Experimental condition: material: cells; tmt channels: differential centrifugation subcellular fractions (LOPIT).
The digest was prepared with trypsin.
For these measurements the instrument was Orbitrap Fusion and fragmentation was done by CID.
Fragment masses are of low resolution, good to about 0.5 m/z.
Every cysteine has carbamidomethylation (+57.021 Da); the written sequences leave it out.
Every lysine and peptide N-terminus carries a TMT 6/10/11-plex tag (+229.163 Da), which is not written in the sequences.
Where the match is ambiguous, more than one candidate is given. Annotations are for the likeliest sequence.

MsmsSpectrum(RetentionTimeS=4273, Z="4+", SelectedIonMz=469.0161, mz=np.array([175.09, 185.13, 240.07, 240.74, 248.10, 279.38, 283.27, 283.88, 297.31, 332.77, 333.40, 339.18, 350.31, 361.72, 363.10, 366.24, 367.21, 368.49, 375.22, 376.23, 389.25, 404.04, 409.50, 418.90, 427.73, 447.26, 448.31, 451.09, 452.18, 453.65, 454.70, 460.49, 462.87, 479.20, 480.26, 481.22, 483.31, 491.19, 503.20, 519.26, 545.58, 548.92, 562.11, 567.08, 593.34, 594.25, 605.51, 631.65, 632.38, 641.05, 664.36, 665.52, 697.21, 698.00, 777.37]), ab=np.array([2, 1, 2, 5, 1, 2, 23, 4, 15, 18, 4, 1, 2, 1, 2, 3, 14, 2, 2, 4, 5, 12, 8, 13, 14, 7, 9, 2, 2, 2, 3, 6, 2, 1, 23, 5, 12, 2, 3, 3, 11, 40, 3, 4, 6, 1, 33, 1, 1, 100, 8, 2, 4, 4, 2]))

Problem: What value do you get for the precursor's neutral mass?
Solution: The m/z less the proton mass (1.00728), all multiplied by 4, is 1872.035 Da.

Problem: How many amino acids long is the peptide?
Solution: 14 residues long.

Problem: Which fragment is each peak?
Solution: 175.09 (y1 +R); 418.90 (y7++); 483.31 (y8++ +E); 548.92 (y9++ +M); 605.51 (y10++ +L); 404.04 (y10+++); 641.05 (y11++ +A); 427.73 (y11+++); 367.21 (b1 +H); 480.26 (b2 +L); 240.74 (b2++); 593.34 (b3 +I); 297.31 (b3++); 664.36 (b4 +A); 332.77 (b4++); 777.37 (b5 +L); 389.25 (b5++); 519.26 (b7++ +ME); 481.22 (b2 isotope); 594.25 (b3 isotope); 665.52 (b4 isotope)

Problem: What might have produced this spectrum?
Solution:
  HLIALMEHAARPER, 99%

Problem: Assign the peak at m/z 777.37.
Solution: Ion b5 is the peak at m/z 777.37: the first 5 residues (HLIAL), charge 1+.

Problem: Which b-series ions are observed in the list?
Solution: b1, b2, b3, b4, b5 and b7.

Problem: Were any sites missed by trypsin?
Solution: Zero.

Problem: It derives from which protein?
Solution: Uncharacterized protein (PAPYR_10865, A0ABQ8UAN3), residues 194 to 207.